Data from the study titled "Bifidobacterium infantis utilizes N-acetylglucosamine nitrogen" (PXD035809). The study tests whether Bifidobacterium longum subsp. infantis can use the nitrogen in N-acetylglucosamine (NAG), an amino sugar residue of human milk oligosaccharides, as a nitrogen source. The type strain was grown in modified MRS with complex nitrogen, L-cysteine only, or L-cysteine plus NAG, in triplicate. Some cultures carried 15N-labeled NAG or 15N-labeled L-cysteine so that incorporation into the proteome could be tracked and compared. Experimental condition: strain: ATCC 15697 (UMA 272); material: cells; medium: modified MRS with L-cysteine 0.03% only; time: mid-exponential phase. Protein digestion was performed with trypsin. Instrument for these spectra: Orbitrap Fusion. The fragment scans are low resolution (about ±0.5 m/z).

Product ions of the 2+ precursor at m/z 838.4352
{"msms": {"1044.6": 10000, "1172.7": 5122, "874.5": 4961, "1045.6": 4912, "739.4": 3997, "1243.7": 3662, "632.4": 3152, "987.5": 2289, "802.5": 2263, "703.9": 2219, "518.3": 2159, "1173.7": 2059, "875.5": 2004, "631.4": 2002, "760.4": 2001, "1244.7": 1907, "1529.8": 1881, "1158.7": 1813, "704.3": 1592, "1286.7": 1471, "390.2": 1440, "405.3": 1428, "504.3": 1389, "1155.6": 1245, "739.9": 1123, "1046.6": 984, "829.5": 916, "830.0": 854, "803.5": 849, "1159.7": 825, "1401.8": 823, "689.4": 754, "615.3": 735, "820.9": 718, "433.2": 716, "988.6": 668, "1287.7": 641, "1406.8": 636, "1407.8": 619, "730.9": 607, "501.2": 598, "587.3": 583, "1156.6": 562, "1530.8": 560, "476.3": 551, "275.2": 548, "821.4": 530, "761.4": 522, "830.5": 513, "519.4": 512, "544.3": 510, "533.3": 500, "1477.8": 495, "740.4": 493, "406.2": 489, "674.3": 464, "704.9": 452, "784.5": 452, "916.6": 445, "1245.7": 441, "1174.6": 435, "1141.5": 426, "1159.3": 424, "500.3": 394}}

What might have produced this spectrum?
VVAYAQGLNEIQDGAK
Reliability: 99%
Alternatives: n/a

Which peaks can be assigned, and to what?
{"y3": 275.2, "y4": 390.2, "a4": 405.3, "b4": 433.2, "a5": 476.3, "y5-H2O": 500.3, "y5-NH3": 501.2, "b5": 504.3, "y5": 518.3, "y5 isotope": 519.4, "b6-NH3": 615.3, "y6": 631.4, "b6": 632.4, "b7": 689.4, "y13++": 703.9, "y14++": 739.4, "y7": 760.4, "y7 isotope": 761.4, "b8-H2O": 784.5, "b8": 802.5, "b8 isotope": 803.5, "precursor-H2O++": 829.5, "y8": 874.5, "y8 isotope": 875.5, "b9": 916.6, "y9": 987.5, "y9 isotope": 988.6, "y10": 1044.6, "y11-NH3": 1155.6, "y11-NH3 isotope": 1156.6, "b11": 1158.7, "y11": 1172.7, "y11 isotope": 1173.7, "y12": 1243.7, "y12 isotope": 1244.7, "b12": 1286.7, "b12 isotope": 1287.7, "b13": 1401.8, "y13": 1406.8, "y13 isotope": 1407.8, "y14": 1477.8, "b15": 1529.8, "b15 isotope": 1530.8}

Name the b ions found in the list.
b4, b5, b6, b7, b8, b9, b11, b12, b13 and b15.

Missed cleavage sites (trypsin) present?
It has none.

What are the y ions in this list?
y3, y4, y5, y6, y7, y8, y9, y10, y11, y12, y13 and y14.

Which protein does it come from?
6-phosphogluconate dehydrogenase, decarboxylating (Blon_0207, B7GTB3, Bifidobacterium longum), residues 362 to 377.